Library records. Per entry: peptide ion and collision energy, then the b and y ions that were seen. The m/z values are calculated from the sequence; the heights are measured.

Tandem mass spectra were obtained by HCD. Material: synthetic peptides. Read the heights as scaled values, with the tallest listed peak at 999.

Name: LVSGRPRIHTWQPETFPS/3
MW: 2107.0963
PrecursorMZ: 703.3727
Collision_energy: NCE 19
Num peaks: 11
203.10 584 y2+
213.16 5 b2+
350.17 49 y3+
451.22 8 y4+
652.37 8 b11++
677.31 22 y6+
716.40 97 b12++
829.45 55 b14++
879.97 189 b15++
948.48 10 y16++
953.51 999 b16++

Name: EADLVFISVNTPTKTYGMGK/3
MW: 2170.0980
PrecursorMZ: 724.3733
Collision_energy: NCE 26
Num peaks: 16
147.11 68 y1+
201.09 40 b2+
204.13 23 y2+
316.11 74 b3+
392.20 29 y4+
429.20 74 b4+
528.27 31 b5+
648.83 90 y12++
692.35 245 y13++
748.89 271 y14++
822.43 999 y15++
871.96 355 y16++
928.50 32 y17++
982.50 78 y9+
986.02 125 y18++
1197.59 77 y11+

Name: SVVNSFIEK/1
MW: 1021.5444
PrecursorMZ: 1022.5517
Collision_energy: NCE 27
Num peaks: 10
389.24 786 y3+
400.22 405 b4+
487.25 803 b5+
536.31 525 y4+
623.34 427 y5+
634.32 999 b6+
737.38 929 y6+
747.40 757 b7+
836.45 812 y7+
876.45 461 b8+

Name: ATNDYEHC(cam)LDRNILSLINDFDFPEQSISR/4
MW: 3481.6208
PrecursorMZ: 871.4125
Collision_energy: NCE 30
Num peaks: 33
173.09 19 b2+
175.12 59 y1+
262.15 89 y2+
375.24 41 y3+
402.16 28 b4+
408.71 399 y7++
462.27 120 y4+
482.25 124 y8++
565.23 9 b5+
590.33 197 y5+
694.27 8 b6+
719.37 173 y6+
745.31 89 b12++
753.36 14 b19+++
801.85 147 b13++
816.42 999 y7+
831.33 36 b7+
858.39 179 b14++
901.91 243 b15++
958.45 153 b16++
963.49 203 y8+
991.36 14 b8+
1014.99 87 b17++
1072.02 42 b18++
1078.52 203 y9+
1129.53 125 b19++
1219.47 15 b10+
1225.58 36 y10+
1260.58 108 b21++
1340.61 19 y11+
1454.65 14 y12+
1602.70 10 b13+
1715.78 17 b14+

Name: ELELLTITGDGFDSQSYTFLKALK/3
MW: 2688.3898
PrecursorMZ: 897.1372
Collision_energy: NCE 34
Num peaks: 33
147.11 205 y1+
243.13 999 b2+
260.20 186 y2+
331.23 467 y3+
372.18 848 b3+
459.33 341 y4+
485.26 299 b4+
535.82 17 y9++
572.41 196 y5+
598.34 59 b5+
643.36 33 y11++
699.39 60 b6+
700.87 46 y12++
719.48 188 y6+
774.41 39 y13++
802.92 167 y14++
820.53 255 y7+
860.43 68 y15++
888.94 123 y16++
939.47 320 y17++
983.59 183 y8+
996.01 92 y18++
1046.53 107 y19++
1070.62 331 y9+
1103.08 33 y20++
1198.68 110 y10+
1285.72 262 y11+
1400.74 231 y12+
1547.81 39 y13+
1604.83 101 y14+
1719.86 39 y15+
1776.88 85 y16+
1877.93 62 y17+

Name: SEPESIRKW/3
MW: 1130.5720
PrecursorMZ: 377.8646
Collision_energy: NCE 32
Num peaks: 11
205.10 78 y1+
217.08 272 b2+
314.13 55 b3+
333.19 89 y2+
345.21 74 y5++
409.73 59 y6++
458.26 346 y7++
489.29 95 y3+
602.38 113 y4+
689.41 999 y5+
818.45 995 y6+

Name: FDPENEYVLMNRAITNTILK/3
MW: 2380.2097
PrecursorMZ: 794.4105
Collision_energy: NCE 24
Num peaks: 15
147.11 36 y1+
260.20 36 y2+
263.10 429 b2+
572.35 36 y10++
637.87 66 y11++
694.41 127 y12++
732.28 35 b6+
743.94 120 y13++
825.47 263 y14++
890.00 157 y15++
947.02 452 y16++
1011.54 140 y17++
1060.06 999 y18++
1117.58 103 y19++
1118.06 106 b19++

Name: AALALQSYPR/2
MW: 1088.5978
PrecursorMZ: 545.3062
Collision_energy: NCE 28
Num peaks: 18
143.08 199 b2+
175.12 121 y1+
256.17 694 b3+
272.17 356 y2+
325.67 52 y5++
327.20 621 b4+
382.21 198 y6++
417.73 58 y7++
435.24 262 y3+
440.29 163 b5+
474.27 426 y8++
509.79 98 y9++
522.27 643 y4+
568.35 86 b6+
650.33 999 y5+
763.41 992 y6+
834.45 998 y7+
947.53 229 y8+

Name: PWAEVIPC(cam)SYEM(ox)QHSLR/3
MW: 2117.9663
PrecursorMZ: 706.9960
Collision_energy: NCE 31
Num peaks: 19
175.12 108 y1+
284.14 486 b2+
288.20 37 y2+
355.18 180 b3+
375.24 104 y3+
484.22 260 b4+
512.29 151 y4+
583.29 330 b5+
583.77 51 y9++
640.35 43 y5+
696.37 173 b6+
712.31 999 y11++
768.85 96 y12++
787.39 53 y6+
916.43 57 y7+
1079.49 43 y8+
1166.53 144 y9+
1326.56 38 y10+
1423.61 303 y11+

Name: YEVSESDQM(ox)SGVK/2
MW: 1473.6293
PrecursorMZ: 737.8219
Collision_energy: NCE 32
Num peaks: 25
147.11 50 y1+
246.18 10 y2+
293.11 999 b2+
303.20 32 y3+
333.17 6 y6++
390.23 80 y4+
392.18 78 b3+
434.20 13 y8++
479.21 20 b4+
498.72 7 y9++
537.27 50 y5+
542.23 16 y10++
591.77 13 y11++
608.26 4 b5+
656.29 2 y12++
665.33 68 y6+
695.29 3 b6+
780.36 67 y7+
810.32 4 b7+
867.39 215 y8+
938.37 3 b8+
996.43 119 y9+
1083.46 352 y10+
1182.53 187 y11+
1311.57 20 y12+

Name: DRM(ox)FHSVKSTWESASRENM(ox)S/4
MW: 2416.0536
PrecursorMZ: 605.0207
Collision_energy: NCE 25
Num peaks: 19
106.05 296 y1+
235.10 62 b5+++
253.09 92 y2+
352.15 69 b5++
464.56 85 b11+++
507.57 276 b12+++
536.58 175 b13+++
552.77 142 b9++
560.26 149 b14+++
589.27 999 b15+++
684.32 101 b17+++
696.33 140 b11++
722.33 398 b18+++
739.30 141 y6+
760.85 156 b12++
771.34 260 b19+++
810.34 98 y7+
857.89 70 y15++
897.37 252 y8+

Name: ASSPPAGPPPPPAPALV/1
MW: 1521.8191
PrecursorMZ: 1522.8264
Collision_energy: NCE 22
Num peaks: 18
568.27 13 b7+
664.40 49 y7+
665.33 54 b8+
761.46 207 y8+
762.38 80 b9+
858.51 396 y9+
859.43 106 b10+
955.56 999 y10+
1012.58 244 y11+
1053.54 11 b12+
1083.62 5 y12+
1124.57 398 b13+
1180.67 37 y13+
1221.63 12 b14+
1277.73 458 y14+
1292.66 61 b15+
1364.76 135 y15+
1405.75 102 b16+

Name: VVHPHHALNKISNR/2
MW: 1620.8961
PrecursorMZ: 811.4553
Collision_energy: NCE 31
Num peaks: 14
336.20 877 b3+
376.19 79 y3+
489.28 71 y4+
595.33 199 y10++
643.86 999 y11++
707.37 103 b6+
712.39 281 y12++
731.42 93 y6+
778.41 80 b7+
844.50 130 y7+
915.54 254 y8+
1052.60 347 y9+
1189.65 185 y10+
1286.71 982 y11+